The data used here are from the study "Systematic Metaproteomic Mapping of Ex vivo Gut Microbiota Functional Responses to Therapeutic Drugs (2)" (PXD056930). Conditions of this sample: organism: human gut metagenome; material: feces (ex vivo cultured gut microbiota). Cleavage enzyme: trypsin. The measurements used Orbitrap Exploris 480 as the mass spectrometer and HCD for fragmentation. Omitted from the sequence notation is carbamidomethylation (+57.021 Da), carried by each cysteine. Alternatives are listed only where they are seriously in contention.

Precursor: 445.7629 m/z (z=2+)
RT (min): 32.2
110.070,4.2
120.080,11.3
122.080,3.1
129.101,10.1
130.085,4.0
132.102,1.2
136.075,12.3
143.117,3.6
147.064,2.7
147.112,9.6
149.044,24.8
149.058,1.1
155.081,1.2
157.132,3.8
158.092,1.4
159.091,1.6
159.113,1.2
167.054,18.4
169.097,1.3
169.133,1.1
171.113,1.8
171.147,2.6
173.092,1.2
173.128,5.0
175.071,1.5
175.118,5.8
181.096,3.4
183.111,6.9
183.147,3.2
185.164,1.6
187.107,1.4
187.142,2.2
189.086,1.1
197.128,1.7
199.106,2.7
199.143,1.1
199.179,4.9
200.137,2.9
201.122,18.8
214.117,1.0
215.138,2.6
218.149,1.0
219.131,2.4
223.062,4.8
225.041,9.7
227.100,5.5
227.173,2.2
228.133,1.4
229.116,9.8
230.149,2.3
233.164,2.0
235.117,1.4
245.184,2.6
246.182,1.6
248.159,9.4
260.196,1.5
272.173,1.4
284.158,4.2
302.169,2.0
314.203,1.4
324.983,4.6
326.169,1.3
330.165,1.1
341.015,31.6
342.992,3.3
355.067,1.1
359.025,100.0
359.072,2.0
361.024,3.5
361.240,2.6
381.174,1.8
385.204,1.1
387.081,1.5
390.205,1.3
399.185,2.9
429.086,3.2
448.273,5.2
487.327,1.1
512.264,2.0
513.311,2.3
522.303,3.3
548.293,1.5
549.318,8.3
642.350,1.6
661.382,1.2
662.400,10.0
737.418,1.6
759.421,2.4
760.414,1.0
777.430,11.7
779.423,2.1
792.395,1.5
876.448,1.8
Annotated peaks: 129.101: y1-H2O, 130.085: y1-NH3, 147.112: y1, 201.122: a2, 229.116: b2, 230.149: y2-H2O, 248.159: y2, 284.158: internal LTS-H2O, 302.169: internal LTS, 314.203: a3, 330.165: internal DLT, 361.240: y3, 448.273: y4, 512.264: b5-H2O, 549.318: y5, 662.400: y6, 759.421: y7-H2O, 777.430: y7
Sequences that fit:
* LDLTSLTK	99%
Formula: C39H71N9O14 | Share of listed intensity explained: 24% | Bonds covered: 7 of 7 | Order not fixed by the main ion series: none